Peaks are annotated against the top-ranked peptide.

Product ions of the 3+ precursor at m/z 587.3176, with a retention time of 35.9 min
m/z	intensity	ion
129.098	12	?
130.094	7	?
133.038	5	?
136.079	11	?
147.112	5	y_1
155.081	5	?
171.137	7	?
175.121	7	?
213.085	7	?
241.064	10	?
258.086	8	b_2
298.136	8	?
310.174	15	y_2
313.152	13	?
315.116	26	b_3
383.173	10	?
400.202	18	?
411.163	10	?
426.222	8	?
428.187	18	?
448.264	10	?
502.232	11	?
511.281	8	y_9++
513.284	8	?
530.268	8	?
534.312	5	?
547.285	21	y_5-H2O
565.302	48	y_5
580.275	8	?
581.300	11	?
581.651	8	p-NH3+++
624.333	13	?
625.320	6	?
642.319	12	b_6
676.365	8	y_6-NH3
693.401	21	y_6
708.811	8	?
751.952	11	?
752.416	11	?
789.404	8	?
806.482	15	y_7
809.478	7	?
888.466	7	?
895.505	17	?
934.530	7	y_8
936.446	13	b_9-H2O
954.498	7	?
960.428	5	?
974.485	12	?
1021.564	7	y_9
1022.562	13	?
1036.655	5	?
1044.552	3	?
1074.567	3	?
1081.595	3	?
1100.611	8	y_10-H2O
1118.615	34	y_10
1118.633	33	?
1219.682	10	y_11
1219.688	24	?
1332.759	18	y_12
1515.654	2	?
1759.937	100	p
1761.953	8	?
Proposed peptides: {"C[+57.0215]PGLLTPSQIKPGTYK": "high, 99%"}
Mods: carbamidomethylation on C1; Monoisotopic mass: 1758.9338 Da; Mass error: -1.6 ppm; Share of listed intensity explained: 48%; Bond coverage: 12 of 15; Measured neutral mass: 1758.931 Da

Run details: The digestion used trypsin.